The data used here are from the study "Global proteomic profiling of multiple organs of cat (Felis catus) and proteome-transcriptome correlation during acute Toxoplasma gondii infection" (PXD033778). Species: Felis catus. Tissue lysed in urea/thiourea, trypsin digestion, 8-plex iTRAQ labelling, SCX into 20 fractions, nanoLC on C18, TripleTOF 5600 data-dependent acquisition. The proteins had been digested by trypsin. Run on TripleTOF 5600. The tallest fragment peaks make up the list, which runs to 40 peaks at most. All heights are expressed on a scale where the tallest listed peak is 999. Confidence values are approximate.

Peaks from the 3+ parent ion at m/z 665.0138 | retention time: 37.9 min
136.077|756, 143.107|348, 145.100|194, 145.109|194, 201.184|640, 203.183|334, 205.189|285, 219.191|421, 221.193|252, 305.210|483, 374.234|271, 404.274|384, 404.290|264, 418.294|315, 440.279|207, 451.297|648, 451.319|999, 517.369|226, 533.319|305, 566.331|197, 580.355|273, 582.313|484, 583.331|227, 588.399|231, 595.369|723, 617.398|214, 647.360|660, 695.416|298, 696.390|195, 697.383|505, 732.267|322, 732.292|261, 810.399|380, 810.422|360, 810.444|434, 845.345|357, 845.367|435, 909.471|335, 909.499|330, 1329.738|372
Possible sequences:
#1 (+304.21)-IDNYVMQEMNK(+304.21) [secure]
Modified residues: an iTRAQ 8-plex tag on the N-terminus and an iTRAQ 8-plex tag on K11; Formula: C72[13C]14H141N21[15N]2O26S2; Cleavages seen: 7 of 10; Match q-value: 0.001; Order not fixed by the main ion series: M6-E8, M9-N10
Ion assignments: imm Y at 136.08; cleaved tag at 305.21; b1 at 418.29; y1 at 451.32; b2 at 533.32; b3 at 647.36; y3 at 696.39; b4 at 810.42; b5 at 909.50